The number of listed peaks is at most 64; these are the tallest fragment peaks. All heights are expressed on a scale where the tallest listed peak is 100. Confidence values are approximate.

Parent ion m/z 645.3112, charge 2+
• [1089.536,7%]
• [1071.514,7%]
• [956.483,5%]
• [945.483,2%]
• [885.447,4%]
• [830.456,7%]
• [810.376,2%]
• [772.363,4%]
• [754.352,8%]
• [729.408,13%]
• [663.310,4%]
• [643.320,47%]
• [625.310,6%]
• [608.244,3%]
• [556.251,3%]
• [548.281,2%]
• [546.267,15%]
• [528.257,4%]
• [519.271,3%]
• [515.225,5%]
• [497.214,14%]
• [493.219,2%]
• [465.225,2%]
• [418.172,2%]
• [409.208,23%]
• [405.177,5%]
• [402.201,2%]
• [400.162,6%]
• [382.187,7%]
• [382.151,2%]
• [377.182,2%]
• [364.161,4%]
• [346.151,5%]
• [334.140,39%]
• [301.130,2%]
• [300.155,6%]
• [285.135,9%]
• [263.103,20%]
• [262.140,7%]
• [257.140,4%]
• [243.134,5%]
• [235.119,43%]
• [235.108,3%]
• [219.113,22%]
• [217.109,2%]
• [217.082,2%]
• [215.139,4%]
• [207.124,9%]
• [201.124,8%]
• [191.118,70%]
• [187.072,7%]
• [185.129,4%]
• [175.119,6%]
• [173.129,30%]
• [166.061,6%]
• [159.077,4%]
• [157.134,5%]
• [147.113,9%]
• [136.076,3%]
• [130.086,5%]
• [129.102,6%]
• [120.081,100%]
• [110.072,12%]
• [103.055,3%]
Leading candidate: AFDALEPHFDK, probability 0.99
Chemical formula: C60H84N14O18 | Mass error: -0.7 ppm | Matched intensity: 82% | Measured neutral mass: 1288.608 Da | Order taken from the database: A1-F2
Annotation:
110.072	imm. H
120.081	imm. F
129.102	y1-H2O
130.086	y1-NH3
147.113	y1
157.134	int AL-CO
159.077	int DA-CO
185.129	int AL
187.072	int DA
191.118	a2
207.124	int PH-CO
215.139	int LE-CO
219.113	b2
235.108	int FD-CO
235.119	int PH
243.134	int LE
257.140	int HF-CO
262.140	y2
263.103	int FD
285.135	int HF
300.155	int DAL
334.140	b3
346.151	int EPH-H2O
364.161	int EPH
377.182	a4
382.187	int PHF
400.162	int HFD
405.177	b4
409.208	y3
497.214	int PHFD
528.257	y4-H2O
546.267	y4
625.310	y5-H2O
643.320	y5
754.352	y6-H2O
772.363	y6
885.447	y7
956.483	y8
1071.514	y9

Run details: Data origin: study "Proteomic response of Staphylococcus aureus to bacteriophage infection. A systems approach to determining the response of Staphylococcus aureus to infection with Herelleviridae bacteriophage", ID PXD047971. In terms of species, the sample is from Staphylococcus aureus. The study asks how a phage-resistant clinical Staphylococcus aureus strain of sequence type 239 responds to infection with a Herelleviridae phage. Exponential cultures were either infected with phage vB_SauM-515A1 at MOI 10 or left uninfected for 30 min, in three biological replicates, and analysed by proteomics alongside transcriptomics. Sample conditions: strain: SA191REV (sequence type 239); material: cells; medium: LB. The enzyme used for digestion was trypsin. Instrument = Q Exactive HF.